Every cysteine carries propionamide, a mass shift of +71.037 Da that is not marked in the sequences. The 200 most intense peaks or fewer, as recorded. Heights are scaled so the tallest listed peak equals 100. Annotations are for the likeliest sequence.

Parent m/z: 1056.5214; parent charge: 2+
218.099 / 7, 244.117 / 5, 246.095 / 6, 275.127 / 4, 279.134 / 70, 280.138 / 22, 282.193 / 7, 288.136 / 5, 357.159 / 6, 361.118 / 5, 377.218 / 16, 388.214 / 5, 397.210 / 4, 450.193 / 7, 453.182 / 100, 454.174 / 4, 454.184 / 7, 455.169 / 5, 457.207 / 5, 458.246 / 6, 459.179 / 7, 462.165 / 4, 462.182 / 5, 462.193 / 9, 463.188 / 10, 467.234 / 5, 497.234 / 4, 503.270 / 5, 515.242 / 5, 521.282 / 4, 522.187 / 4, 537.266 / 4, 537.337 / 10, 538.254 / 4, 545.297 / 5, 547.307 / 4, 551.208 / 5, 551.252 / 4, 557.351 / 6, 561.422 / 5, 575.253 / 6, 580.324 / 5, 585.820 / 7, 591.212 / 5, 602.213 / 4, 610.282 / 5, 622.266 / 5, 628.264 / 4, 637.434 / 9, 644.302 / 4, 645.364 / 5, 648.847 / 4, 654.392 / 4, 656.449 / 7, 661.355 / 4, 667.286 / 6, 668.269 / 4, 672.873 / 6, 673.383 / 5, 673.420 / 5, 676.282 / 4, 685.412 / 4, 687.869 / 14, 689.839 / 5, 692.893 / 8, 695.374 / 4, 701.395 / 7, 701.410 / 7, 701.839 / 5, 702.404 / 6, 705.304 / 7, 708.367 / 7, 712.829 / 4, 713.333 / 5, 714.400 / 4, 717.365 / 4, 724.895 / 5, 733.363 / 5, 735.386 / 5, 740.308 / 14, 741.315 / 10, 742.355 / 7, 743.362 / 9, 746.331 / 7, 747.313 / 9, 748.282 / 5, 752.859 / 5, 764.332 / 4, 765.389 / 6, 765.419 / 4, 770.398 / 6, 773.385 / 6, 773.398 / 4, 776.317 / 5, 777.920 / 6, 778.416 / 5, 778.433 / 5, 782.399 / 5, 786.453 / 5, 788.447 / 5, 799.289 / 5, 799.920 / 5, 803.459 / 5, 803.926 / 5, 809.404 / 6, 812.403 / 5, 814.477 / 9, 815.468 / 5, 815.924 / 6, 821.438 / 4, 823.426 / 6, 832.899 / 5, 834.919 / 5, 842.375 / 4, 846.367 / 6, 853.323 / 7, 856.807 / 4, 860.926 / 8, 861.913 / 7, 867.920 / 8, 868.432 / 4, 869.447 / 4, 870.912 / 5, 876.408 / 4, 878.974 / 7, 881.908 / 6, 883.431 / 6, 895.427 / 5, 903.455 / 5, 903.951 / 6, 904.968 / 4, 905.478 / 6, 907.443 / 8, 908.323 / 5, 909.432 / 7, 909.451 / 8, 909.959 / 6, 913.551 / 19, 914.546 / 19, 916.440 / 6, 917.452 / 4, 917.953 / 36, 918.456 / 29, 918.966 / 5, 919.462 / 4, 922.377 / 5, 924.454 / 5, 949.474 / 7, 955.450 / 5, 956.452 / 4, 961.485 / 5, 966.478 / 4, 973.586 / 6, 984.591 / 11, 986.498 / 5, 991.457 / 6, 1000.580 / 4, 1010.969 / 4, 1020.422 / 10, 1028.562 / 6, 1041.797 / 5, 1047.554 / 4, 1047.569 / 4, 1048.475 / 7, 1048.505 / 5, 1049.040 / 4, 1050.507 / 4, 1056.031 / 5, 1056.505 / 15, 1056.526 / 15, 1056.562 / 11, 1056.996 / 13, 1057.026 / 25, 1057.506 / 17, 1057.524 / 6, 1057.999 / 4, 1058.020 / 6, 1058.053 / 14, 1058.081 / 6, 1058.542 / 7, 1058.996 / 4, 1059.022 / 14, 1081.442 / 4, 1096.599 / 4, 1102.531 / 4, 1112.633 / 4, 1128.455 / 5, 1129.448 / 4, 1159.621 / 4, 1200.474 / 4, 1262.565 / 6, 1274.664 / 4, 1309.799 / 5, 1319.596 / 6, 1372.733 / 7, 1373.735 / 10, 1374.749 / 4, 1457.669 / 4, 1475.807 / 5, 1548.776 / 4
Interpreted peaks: 279.134 is y2, 453.182 is y3, 740.308 is y5, 1128.455 is y8, 377.218 is b3, 701.395 is b6, 814.477 is b7, 913.551 is b8, 984.591 is b9, 1372.733 is b12, 765.389 is b13-NH3²⁺, 821.438 is b14-H2O²⁺, 1056.526 is precursor²⁺, 361.118 is int ACD, 458.246 is int LVAC, 462.182 is int CLC, 537.337 is int PNLLV, 280.138 is y2 iso1, 454.184 is y3 iso1, 702.404 is b6 iso1, 741.315 is y5 iso1, 914.546 is b8 iso1, 1057.026 is precursor²⁺ iso1, 1057.524 is precursor²⁺ iso2, 1058.020 is precursor²⁺ iso3, 1373.735 is b12 iso1, 1374.749 is b12 iso2
Interpretation: KTFPNLLVACDVCLCPY (99%)
Elemental formula: C95H150N22O26S3
Calculated monoisotopic mass: 2111.0254 Da
Share of listed intensity explained: 29%
Taxon: Homo sapiens
Neutral mass: 2111.028 Da
Stretches of unproven order: K1-F3, P4-L6, C10-V12, C13-L14, P16-Y17

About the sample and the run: Sample origin: Homo sapiens. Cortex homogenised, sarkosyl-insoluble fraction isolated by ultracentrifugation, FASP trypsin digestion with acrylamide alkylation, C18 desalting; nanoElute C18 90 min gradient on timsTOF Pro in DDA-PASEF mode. Cleaved with trypsin. Acquisition was done on timsTOF Pro.